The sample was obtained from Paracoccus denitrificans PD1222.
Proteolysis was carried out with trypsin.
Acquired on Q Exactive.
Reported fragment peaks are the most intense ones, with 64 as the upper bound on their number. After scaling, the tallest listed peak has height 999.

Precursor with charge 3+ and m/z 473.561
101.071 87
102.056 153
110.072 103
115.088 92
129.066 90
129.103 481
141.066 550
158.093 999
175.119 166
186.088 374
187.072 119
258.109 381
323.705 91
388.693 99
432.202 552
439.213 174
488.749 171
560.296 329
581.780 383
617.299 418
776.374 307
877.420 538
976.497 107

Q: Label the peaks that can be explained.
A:
175.119 → y1 +R
432.202 → y3 +PC(cam)
560.296 → y4 +K
776.374 → y6 +SE
388.693 → y6^2+
877.420 → y7 +T
439.213 → y7^2+
976.497 → y8 +V
488.749 → y8^2+
581.780 → y10^2+ +GE
617.299 → y11^2+ +A
186.088 → b2 +NA
158.093 → a2
101.071 → int(AG-CO)
129.066 → int(AG)
187.072 → int(GE)
258.109 → int(AGE)
102.056 → imm E

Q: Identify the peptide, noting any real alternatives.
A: NAAGEVTSEKPC(cam)R (99%)

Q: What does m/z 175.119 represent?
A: The peak at m/z 175.119 comes from y1, that is, the last residue (R), charge 1+.

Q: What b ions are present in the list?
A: b2.

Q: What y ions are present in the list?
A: y1, y3, y4, y6, y7, y8, y10 and y11.

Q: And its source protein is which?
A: Uncharacterized protein (Pden_3390, A1B7G9), residues 867 to 879.